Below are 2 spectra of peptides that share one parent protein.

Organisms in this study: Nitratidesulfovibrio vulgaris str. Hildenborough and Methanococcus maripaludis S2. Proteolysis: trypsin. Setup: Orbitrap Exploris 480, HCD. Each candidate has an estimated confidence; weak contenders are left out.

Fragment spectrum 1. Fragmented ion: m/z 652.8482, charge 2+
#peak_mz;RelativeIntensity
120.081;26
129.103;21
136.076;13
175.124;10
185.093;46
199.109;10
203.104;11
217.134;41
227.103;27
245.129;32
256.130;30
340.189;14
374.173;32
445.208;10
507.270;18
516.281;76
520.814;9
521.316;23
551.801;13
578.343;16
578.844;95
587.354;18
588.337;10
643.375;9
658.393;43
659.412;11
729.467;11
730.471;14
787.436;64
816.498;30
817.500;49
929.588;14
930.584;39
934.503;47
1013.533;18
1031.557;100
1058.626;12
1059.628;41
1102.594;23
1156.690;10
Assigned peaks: 1031.557 (y9), 516.281 (y9++), 787.436 (y7), 934.503 (y8), 185.093 (b2-H2O), 658.393 (y6), 256.130 (b3-H2O), 120.081 (imm F), 1102.594 (y10), 587.354 (y5), 551.801 (y10++), 203.104 (b2), 445.208 (internal APFE)
Peptide: TTAPFEAAEVLR, probability 0.99
Probable co-eluting peptide: FPELSAELLRK, charge 2, m/z 651.88; its peaks: 245.129 (b2), 374.173 (b3), 729.467 (y6), 816.498 (y7), 929.588 (y8), 1058.626 (y9)

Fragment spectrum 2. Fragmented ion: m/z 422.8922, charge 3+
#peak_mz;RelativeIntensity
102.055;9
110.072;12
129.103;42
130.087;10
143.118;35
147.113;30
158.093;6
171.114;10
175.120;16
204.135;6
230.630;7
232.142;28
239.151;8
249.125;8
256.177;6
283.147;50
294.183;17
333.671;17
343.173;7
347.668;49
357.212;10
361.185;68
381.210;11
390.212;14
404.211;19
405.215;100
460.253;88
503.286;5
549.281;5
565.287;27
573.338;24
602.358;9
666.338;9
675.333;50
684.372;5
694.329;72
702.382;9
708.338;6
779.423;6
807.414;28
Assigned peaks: 460.253 (y4), 694.329 (b6), 361.185 (y3), 283.147 (b5++), 347.668 (b6++), 807.414 (b7), 232.142 (y2), 565.287 (b5), 573.338 (y5), 404.211 (b7++), 175.120 (y1), 110.072 (imm H), 102.055 (imm E), 666.338 (a6), 702.382 (y6), 239.151 (b2-NH3), 343.173 (y3-H2O), 230.630 (y4++), 779.423 (a7), 158.093 (y1-NH3), 256.177 (b2), 684.372 (y6-H2O)
Peptide: VRHGDELVEGR, probability 0.99

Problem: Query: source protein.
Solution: Bifunctional ligase/repressor BirA (birA, Q728P6, Nitratidesulfovibrio vulgaris).

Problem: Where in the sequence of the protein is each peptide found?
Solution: TTAPFEAAEVLR (67-78), VRHGDELVEGR (288-298).

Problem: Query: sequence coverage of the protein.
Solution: The protein has 330 residues and they cover 23 of them (7%).